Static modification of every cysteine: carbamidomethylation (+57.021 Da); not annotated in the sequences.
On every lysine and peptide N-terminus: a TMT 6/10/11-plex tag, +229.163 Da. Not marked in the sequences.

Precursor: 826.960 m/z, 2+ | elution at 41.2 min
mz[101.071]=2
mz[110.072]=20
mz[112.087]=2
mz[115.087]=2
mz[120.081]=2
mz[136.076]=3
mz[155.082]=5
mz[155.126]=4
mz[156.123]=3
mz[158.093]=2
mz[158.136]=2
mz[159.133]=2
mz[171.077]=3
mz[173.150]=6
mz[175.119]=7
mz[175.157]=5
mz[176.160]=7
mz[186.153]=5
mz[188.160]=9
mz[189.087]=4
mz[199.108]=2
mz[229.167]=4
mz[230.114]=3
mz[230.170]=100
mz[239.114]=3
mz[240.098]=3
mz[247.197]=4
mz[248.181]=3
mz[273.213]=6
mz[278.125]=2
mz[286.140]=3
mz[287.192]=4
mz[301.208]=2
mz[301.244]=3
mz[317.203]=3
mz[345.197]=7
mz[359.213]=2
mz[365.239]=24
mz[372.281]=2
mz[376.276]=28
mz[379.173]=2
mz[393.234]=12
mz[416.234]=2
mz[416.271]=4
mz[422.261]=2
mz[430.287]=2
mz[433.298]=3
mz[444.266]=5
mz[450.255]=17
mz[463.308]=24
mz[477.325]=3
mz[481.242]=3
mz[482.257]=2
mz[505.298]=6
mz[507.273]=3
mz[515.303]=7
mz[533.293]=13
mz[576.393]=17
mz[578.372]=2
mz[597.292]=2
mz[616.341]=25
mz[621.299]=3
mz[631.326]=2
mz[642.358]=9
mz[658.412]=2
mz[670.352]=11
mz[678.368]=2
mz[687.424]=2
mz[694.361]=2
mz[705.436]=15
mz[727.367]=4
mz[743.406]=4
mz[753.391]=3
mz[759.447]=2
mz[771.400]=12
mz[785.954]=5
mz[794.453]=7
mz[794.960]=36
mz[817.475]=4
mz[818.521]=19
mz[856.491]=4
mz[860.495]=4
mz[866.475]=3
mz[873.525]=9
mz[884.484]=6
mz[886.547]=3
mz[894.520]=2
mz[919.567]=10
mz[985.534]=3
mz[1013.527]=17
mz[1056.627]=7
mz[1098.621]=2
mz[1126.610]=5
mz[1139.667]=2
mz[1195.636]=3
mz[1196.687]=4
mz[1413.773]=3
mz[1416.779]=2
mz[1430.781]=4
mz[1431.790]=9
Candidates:
* YGM(ox)HTLEISK (99%)
Formula: C68[13C]8H123N15[15N]2O21S
Monoisotopic mass: 1651.9009 Da
Matched intensity: 59%
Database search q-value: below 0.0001
Species: Mus musculus
Precursor neutral mass: 1651.905 Da
Ion assignments: 110.072 imm. H; 136.076 imm. Y; 230.170 tag ion; 365.239 a1; 376.276 y1; 393.234 b1; 422.261 a2; 450.255 b2; 463.308 y2; 481.242 internal HTLE; 533.293 b3-64; 576.393 y3; 597.292 b3; 670.352 b4-64; 687.424 y4-18; 705.436 y4; 771.400 b5-64; 794.960 precursor-64^2; 818.521 y5; 884.484 b6-64; 919.567 y6; 1013.527 b7-64; 1056.627 y7; 1126.610 b8-64; 1139.667 y8-64; 1196.687 y9-64

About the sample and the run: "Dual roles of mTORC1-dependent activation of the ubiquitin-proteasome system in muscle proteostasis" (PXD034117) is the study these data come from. Sample origin: Mus musculus. Sample details: material: skeletal muscle. Protease used: trypsin. Spectra from Q Exactive HF.